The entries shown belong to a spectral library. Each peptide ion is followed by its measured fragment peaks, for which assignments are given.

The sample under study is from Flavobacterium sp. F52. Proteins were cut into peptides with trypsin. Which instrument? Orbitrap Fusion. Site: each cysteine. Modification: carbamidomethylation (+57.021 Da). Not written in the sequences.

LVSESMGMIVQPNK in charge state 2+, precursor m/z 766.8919
212.105 ... 22
261.154 ... 34 y2
272.122 ... 45
282.179 ... 18 b3-H2O
300.188 ... 20 b3
301.189 ... 28
304.114 ... 36 internal SES
314.225 ... 25
330.181 ... 17
340.160 ... 20 internal QPN
342.220 ... 36
358.170 ... 35
358.206 ... 89 y3
360.193 ... 25
367.196 ... 30
389.146 ... 16
390.205 ... 17
401.183 ... 20
406.171 ... 16
419.173 ... 17
429.233 ... 20 b4
430.239 ... 75
451.223 ... 17
461.289 ... 23
468.250 ... 61
469.238 ... 64 y4-NH3
472.248 ... 30
486.264 ... 100 y4
493.175 ... 19
498.258 ... 39 b5-H2O
510.203 ... 24
516.268 ... 17 b5
519.235 ... 17
529.256 ... 23
535.242 ... 16
542.249 ... 19
548.245 ... 17
555.281 ... 27
563.252 ... 17
565.294 ... 39
568.302 ... 20 y5-NH3
569.299 ... 26
580.809 ... 20
585.335 ... 24 y5
586.353 ... 17
587.205 ... 32
618.316 ... 52
630.313 ... 71
631.253 ... 28
632.260 ... 33
633.331 ... 23
643.798 ... 30
649.260 ... 33
652.290 ... 16 y12-NH3 2+
652.854 ... 42
661.817 ... 45
665.257 ... 22
674.864 ... 39
677.320 ... 41
694.380 ... 15
698.446 ... 57
701.339 ... 27 y13-H2O 2+
703.387 ... 35
704.324 ... 20 b7
710.352 ... 18 y13 2+
711.858 ... 58
715.790 ... 35
734.927 ... 17
735.346 ... 30
745.311 ... 23
746.328 ... 41
750.833 ... 30
757.348 ... 18
757.408 ... 18
758.388 ... 61 parent-NH3 2+
759.380 ... 96
768.855 ... 49
789.433 ... 26
836.360 ... 16
838.400 ... 36
851.375 ... 16
859.448 ... 30
886.472 ... 95 y8
888.482 ... 64
916.467 ... 17
920.387 ... 22
928.381 ... 34
948.438 ... 39 b9
955.421 ... 17
1017.497 ... 17 y9
1033.494 ... 36
1046.530 ... 26
1104.563 ... 17 y10
1106.568 ... 47
1194.596 ... 17
1231.573 ... 19
1266.631 ... 19
1273.646 ... 20
1320.640 ... 23 y12
1332.672 ... 18
Match confidence: 99%

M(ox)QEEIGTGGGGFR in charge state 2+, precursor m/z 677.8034
227.069 ... 2
235.069 ... 2
241.134 ... 2
258.086 ... 2 b2-H2O
276.102 ... 9 b2
370.124 ... 2
377.151 ... 2 a3
387.679 ... 2
405.143 ... 6 b3
405.166 ... 3
406.145 ... 6
414.166 ... 3
426.206 ... 3
431.164 ... 2
442.154 ... 3
470.184 ... 2 b4-CH4SO
493.245 ... 7 y5
504.720 ... 2
504.774 ... 2
506.191 ... 6 a4
511.137 ... 2
515.138 ... 2
517.179 ... 3
517.605 ... 3
519.760 ... 2
520.673 ... 2
528.220 ... 2
529.210 ... 3
534.185 ... 16 b4
546.227 ... 2
550.272 ... 15 y6
551.671 ... 2
555.244 ... 2
561.330 ... 3
577.677 ... 2
583.252 ... 5
584.275 ... 4
591.207 ... 3
591.764 ... 6
597.285 ... 2
604.209 ... 3
604.798 ... 4
610.791 ... 2
612.226 ... 2
619.269 ... 3 a5
623.267 ... 2
624.302 ... 2
627.280 ... 4
628.624 ... 2
628.714 ... 4
632.700 ... 2
633.215 ... 2
633.313 ... 3 y7-H2O
634.334 ... 3
635.335 ... 3
636.801 ... 4
637.296 ... 8
638.210 ... 3
641.254 ... 3
645.808 ... 15 parent-CH4SO 2+
647.268 ... 23 b5
647.699 ... 3
648.220 ... 2
651.319 ... 9 y7
654.717 ... 2
655.864 ... 2
659.791 ... 4
660.289 ... 10
660.758 ... 3
662.311 ... 3
662.741 ... 4
663.744 ... 7
664.350 ... 2
668.242 ... 4
668.744 ... 11
668.799 ... 14 parent-H2O 2+
669.300 ... 24
669.837 ... 3
672.674 ... 2
675.305 ... 3
679.670 ... 4
679.783 ... 4
703.295 ... 2
704.267 ... 2
708.338 ... 100 y8
781.399 ... 3
790.812 ... 2
821.427 ... 22 y9
829.424 ... 2
839.922 ... 2
859.027 ... 2
931.447 ... 3
949.398 ... 2
950.465 ... 21 y10
953.457 ... 3
1061.508 ... 2 y11-H2O
1069.514 ... 2
1079.507 ... 18 y11
1182.513 ... 3
1192.427 ... 3
Match confidence: 99%

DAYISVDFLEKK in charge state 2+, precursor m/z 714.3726
197.129 ... 4
211.146 ... 4
211.160 ... 4
212.149 ... 8
240.133 ... 4
261.156 ... 5
275.207 ... 4 y2
277.152 ... 4
295.200 ... 4
310.212 ... 11
312.199 ... 4
324.228 ... 19
328.252 ... 3
331.196 ... 4
339.242 ... 3
350.133 ... 17 b3
350.170 ... 4
353.140 ... 3
353.229 ... 3
364.186 ... 4 internal YIS
376.200 ... 5
387.222 ... 3 y3-NH3
395.298 ... 12
396.306 ... 20
397.291 ... 6
404.256 ... 3 y3
406.253 ... 3
416.265 ... 3
423.293 ... 18
424.298 ... 27
445.239 ... 3
454.260 ... 3
463.213 ... 10 b4
465.224 ... 4
483.215 ... 3
501.250 ... 4
502.250 ... 17
502.745 ... 12
504.277 ... 3
514.271 ... 7
518.344 ... 4
520.202 ... 3
522.287 ... 4
539.812 ... 6 y9 2+
551.254 ... 5
560.288 ... 4
565.309 ... 4
566.773 ... 3
568.216 ... 3
576.318 ... 5
578.333 ... 4
581.292 ... 3
601.307 ... 5
610.290 ... 5
612.335 ... 3 y10-H2O 2+
612.827 ... 4 y10-NH3 2+
619.365 ... 5
621.344 ... 4 y10 2+
621.840 ... 14
621.867 ... 8
631.835 ... 5
632.276 ... 3
632.378 ... 5
641.347 ... 3
641.854 ... 4
649.815 ... 3
650.322 ... 4
656.869 ... 6 y11 2+
657.351 ... 21
662.842 ... 3
664.395 ... 13 y5
675.852 ... 3
684.371 ... 4
691.343 ... 3
693.346 ... 8
704.391 ... 4
705.375 ... 3 parent-H2O 2+
705.863 ... 7 parent-NH3 2+
716.864 ... 8
779.424 ... 14 y6
781.438 ... 7
807.378 ... 4
827.375 ... 3
834.409 ... 3
869.428 ... 4
878.489 ... 12 y7
879.526 ... 4
906.446 ... 7
948.513 ... 4 y8-NH3
965.525 ... 68 y8
984.467 ... 3
986.469 ... 4
1001.480 ... 5
1002.495 ... 32
1003.489 ... 100
1078.594 ... 5 y9
1079.613 ... 5
1080.615 ... 8
1103.564 ... 4
1216.644 ... 15
Match confidence: 99%

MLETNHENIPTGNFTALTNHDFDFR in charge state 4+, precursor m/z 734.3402
217.144 ... 10
322.187 ... 55 y2
350.135 ... 7
370.170 ... 18 internal PTGN
382.195 ... 7
419.692 ... 9
453.231 ... 7
472.216 ... 11
474.217 ... 7
482.216 ... 9
485.205 ... 25 b8 2+
494.237 ... 8 internal HENI
503.258 ... 8
519.246 ... 7
527.751 ... 18
533.241 ... 10 y13 3+
557.255 ... 8
583.276 ... 12
584.268 ... 9
593.347 ... 13
596.249 ... 11
607.350 ... 11
611.235 ... 7
612.286 ... 8
618.289 ... 60 y10 2+
645.255 ... 9
653.342 ... 26
653.683 ... 45
659.334 ... 11
660.314 ... 10 b12-H2O 2+
668.817 ... 19 y11 2+
669.315 ... 40 b12 2+
671.301 ... 7
675.283 ... 24
681.330 ... 7
689.320 ... 8
689.338 ... 7
699.305 ... 19 y5
705.350 ... 8
709.323 ... 10
711.473 ... 7
712.331 ... 9
717.325 ... 10 b13-H2O 2+
721.713 ... 7
725.280 ... 20
725.315 ... 9
725.338 ... 8
725.831 ... 10
726.818 ... 9
729.050 ... 8
736.337 ... 15
742.351 ... 16 y12 2+
754.353 ... 7
766.342 ... 10
788.368 ... 15
789.350 ... 8
789.361 ... 9
790.859 ... 8 b14-H2O 2+
799.364 ... 11 y13 2+
802.411 ... 7
810.364 ... 7
819.376 ... 8 y14-NH3 2+
819.869 ... 15
820.361 ... 9
827.882 ... 32 y14 2+
836.367 ... 14 y6
838.367 ... 27
854.719 ... 9
855.069 ... 12
855.368 ... 9 b7
874.886 ... 12
875.466 ... 12
878.406 ... 30 y15 2+
883.389 ... 8
883.900 ... 15
891.744 ... 19
897.409 ... 25 y23 3+
904.453 ... 8
910.995 ... 11
917.926 ... 14 y16-H2O 2+
918.426 ... 30 y16-NH3 2+
926.931 ... 100 y16 2+
929.100 ... 8
935.101 ... 14 y24 3+
936.426 ... 9
941.425 ... 10
950.410 ... 8 y7
951.402 ... 7 b8-H2O
951.452 ... 8
969.409 ... 64 b8
979.522 ... 8
989.487 ... 8
1006.490 ... 8
1051.454 ... 19 y8
1052.460 ... 20 y8 13C
1054.492 ... 10 a9
1082.496 ... 37 b9
1164.540 ... 11 y9
1185.531 ... 8
1235.567 ... 7 y10
Match confidence: 99%

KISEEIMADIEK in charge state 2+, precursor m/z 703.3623
226.169 ... 7
258.147 ... 14 y2-H2O
268.151 ... 6
276.157 ... 16 y2
283.163 ... 9
301.189 ... 7
311.171 ... 20
318.110 ... 8 internal MAD
341.190 ... 7
351.204 ... 14
367.205 ... 7
370.689 ... 6
389.236 ... 25 y3
393.636 ... 7
406.225 ... 6
407.217 ... 8 b7-H2O 2+
419.154 ... 7
429.243 ... 8
430.189 ... 7
442.233 ... 7
456.751 ... 7
458.247 ... 9
459.212 ... 16 internal ISEE
460.208 ... 10
464.177 ... 6
489.717 ... 7
495.205 ... 7
498.270 ... 11
499.227 ... 7
530.785 ... 6
531.243 ... 6
539.775 ... 10
542.738 ... 9
545.251 ... 7
551.208 ... 7
553.268 ... 11
556.261 ... 8
559.248 ... 13
563.286 ... 7
575.305 ... 29 y5
582.766 ... 7 y10 2+
583.285 ... 7
587.305 ... 18 b5
596.930 ... 6
597.782 ... 8
603.790 ... 6
628.369 ... 19
630.274 ... 7
642.282 ... 7
642.328 ... 8
645.325 ... 9
646.333 ... 10
646.840 ... 13
647.351 ... 11
656.765 ... 7
663.310 ... 19
672.390 ... 6 a6
676.836 ... 8
680.324 ... 7
681.835 ... 16
681.856 ... 17
681.867 ... 12
685.326 ... 10
685.852 ... 17
691.327 ... 7
694.357 ... 66 parent-H2O 2+
694.851 ... 100 parent-NH3 2+
700.384 ... 22 b6
701.460 ... 6
705.318 ... 12
706.339 ... 30 y6
740.330 ... 8
750.372 ... 8
776.313 ... 17
797.933 ... 6
807.443 ... 7
807.927 ... 7
819.431 ... 33 y7
831.425 ... 13 b7
846.416 ... 7
847.400 ... 10
857.451 ... 8
863.471 ... 16
877.429 ... 11
915.421 ... 13
948.466 ... 7 y8
959.497 ... 7
964.471 ... 11
965.466 ... 32
1014.448 ... 8
1015.454 ... 12
1017.498 ... 18 b9
1027.525 ... 9
1077.536 ... 37
1128.477 ... 7
1145.532 ... 8
1164.539 ... 32 y10
1259.622 ... 8 b11
1277.633 ... 8 y11
1279.635 ... 8
Match confidence: 99%

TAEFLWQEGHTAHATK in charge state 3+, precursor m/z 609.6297
249.122 ... 6 internal EF-CO
272.179 ... 3
277.117 ... 9 internal EF
298.117 ... 3
302.134 ... 20 b3
315.127 ... 3 internal QEG
315.142 ... 3 internal WQ
319.200 ... 6 y3
348.156 ... 4 internal AEF
390.204 ... 6 internal EFL
412.216 ... 3
428.228 ... 5 internal LWQ
449.203 ... 12 b4
456.258 ... 8 y4
457.255 ... 2
461.241 ... 4
476.238 ... 7 y9 2+
487.221 ... 2
498.704 ... 2
517.253 ... 3
522.747 ... 3
527.291 ... 6 y5
531.264 ... 6 y10-H2O 2+
531.752 ... 15 y10-NH3 2+
534.291 ... 4 a5
539.265 ... 2
540.262 ... 15 y10 2+
544.274 ... 2 b5-H2O
546.600 ... 10
548.283 ... 2
551.255 ... 2
552.269 ... 2 y14 3+
557.259 ... 3
558.249 ... 3
562.284 ... 10 b5
575.309 ... 2
576.276 ... 7 internal EFLW
583.309 ... 3
588.955 ... 3
590.244 ... 3
592.256 ... 3
597.956 ... 4
603.279 ... 3
603.624 ... 19 parent-H2O 3+
603.980 ... 8
604.279 ... 5
604.308 ... 12
604.962 ... 9
604.969 ... 9
606.775 ... 2
615.776 ... 4
616.787 ... 7
624.299 ... 6 y11-H2O 2+
624.790 ... 12 y11-NH3 2+
628.337 ... 19 y6
632.337 ... 3
633.301 ... 82 y11 2+
637.332 ... 3
639.791 ... 2
668.204 ... 2
669.336 ... 2
680.837 ... 4 y12-H2O 2+
681.340 ... 5 y12-NH3 2+
687.853 ... 9
689.842 ... 58 y12 2+
690.344 ... 62 y12 2+ 13C
691.827 ... 3
704.335 ... 2
705.322 ... 3
725.351 ... 2
740.339 ... 4
746.358 ... 3
747.389 ... 3 y7-H2O
748.359 ... 3 b6
751.344 ... 2
754.376 ... 5 y13-H2O 2+
754.850 ... 7 b13 2+
755.370 ... 5
761.357 ... 4
763.377 ... 68 y13 2+
763.878 ... 84 y13 2+ 13C
765.402 ... 5 y7
766.407 ... 6
771.883 ... 3
801.904 ... 2
805.379 ... 2
808.906 ... 2
810.370 ... 3
818.893 ... 24 y14-H2O 2+
819.395 ... 30 y14-NH3 2+
820.888 ... 4
822.416 ... 20 y8
827.898 ... 100 y14 2+
832.379 ... 3 b15-NH3 2+
854.910 ... 4 y15-NH3 2+
855.425 ... 4
863.417 ... 22 y15 2+
951.457 ... 10 y9
1062.499 ... 3 b9
1079.519 ... 9 y10
Match confidence: 99%